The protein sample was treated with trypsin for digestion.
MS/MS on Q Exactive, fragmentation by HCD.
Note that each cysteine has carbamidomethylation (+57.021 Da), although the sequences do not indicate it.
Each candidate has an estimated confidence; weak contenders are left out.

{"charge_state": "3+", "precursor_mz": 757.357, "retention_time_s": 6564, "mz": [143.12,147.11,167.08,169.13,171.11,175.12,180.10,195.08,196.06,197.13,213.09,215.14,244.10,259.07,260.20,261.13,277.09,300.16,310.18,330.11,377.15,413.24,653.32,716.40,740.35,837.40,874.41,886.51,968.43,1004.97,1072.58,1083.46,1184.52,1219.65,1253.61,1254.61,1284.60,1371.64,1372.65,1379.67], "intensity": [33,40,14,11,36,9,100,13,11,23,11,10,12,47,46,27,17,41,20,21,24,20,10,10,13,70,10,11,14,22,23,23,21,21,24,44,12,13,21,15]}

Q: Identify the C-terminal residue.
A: Lysine, i.e. K.

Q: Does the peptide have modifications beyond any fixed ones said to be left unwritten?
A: Yes, it is modified: oxidation on M9.

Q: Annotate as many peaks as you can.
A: y1 +K = 147.11; y5 = 653.32; y6 +S = 740.35; y7 +P = 837.40; y8 +M = 968.43; y9 +D = 1083.46; y10 +T = 1184.52; b2 +AV = 171.11; b3 +E = 300.16; b4 +I = 413.24; b12-18 = 1284.60; a2 = 143.12

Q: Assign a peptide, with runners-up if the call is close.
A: AVEIVAQEM(+15.99)VTDMPSTFEEK - firm

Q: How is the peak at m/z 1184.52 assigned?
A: m/z 1184.52 is y10: the last 10 residues (TDMPSTFEEK), charge 1+.